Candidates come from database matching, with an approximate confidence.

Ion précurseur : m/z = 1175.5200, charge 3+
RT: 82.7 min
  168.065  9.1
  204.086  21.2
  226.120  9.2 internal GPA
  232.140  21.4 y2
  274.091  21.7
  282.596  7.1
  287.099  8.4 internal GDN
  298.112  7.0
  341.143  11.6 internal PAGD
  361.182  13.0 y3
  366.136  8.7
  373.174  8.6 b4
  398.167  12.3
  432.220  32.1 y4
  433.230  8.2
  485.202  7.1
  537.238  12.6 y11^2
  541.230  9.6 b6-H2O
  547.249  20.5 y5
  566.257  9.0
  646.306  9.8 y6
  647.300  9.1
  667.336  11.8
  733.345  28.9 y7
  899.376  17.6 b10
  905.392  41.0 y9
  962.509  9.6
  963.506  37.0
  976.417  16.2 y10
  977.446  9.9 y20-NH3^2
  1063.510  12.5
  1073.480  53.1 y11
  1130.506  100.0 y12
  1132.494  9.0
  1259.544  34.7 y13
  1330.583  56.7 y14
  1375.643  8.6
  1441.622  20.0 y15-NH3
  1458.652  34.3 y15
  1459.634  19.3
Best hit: SVDAEGPAGDSVDAEGPLGDNIQAEGPAGDSVDAEGR
Estimated probability: 0.90
Modifications: none | Theoretical neutral mass: 3523.5459 Da | Error: -2.2 ppm | Backbone bonds with an ion: 15 of 36 | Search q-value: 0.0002 | From protein: Chloride intracellular channel protein 6 (CLIC6, Q96NY7) | Protein positions: 189-225

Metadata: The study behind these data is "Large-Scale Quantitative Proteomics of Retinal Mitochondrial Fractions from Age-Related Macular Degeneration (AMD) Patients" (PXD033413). Sampled organism(s): Homo sapiens. Sample details: material: retinal pigment epithelium, organelle-enriched fraction; clinical group: no AMD (Minnesota Grading System stage 1). Proteins were digested with trypsin. Spectra from Orbitrap Fusion Lumos.